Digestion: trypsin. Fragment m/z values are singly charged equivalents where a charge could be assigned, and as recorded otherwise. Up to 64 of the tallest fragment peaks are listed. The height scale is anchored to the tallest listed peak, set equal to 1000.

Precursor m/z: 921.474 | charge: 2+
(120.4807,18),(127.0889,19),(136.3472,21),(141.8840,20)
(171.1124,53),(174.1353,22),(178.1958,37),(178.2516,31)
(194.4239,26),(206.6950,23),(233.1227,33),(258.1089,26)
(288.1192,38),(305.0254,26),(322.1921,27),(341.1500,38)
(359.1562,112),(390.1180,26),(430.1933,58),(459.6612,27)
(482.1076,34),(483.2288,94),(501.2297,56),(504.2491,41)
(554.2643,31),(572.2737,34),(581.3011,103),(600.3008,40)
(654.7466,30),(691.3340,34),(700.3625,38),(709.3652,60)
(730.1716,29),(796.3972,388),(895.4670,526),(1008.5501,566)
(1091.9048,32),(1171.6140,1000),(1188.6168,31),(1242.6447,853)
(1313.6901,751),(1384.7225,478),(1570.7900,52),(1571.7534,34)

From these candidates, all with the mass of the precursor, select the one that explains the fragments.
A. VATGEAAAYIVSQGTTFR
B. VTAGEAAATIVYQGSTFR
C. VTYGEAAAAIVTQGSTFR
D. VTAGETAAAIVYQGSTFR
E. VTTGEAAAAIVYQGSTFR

A. Looking at matched b and y ions, we get 13 for A, 7 for B, 4 for C, 3 for D and 1 for E.

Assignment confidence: very high, 99%
Ion assignments:
322.1921 → y2 +FR
581.3011 → y5 +GTT
709.3652 → y6 +Q
796.3972 → y7 +S
895.4670 → y8 +V
1008.5501 → y9 +I
1171.6140 → y10 +Y
1242.6447 → y11 +A
1313.6901 → y12 +A
1384.7225 → y13 +A
1570.7900 → y15 +GE
171.1124 → b2 +VA
600.3008 → b7
258.1089 → GEA internal
288.1192 → TGE internal
359.1562 → ATGE internal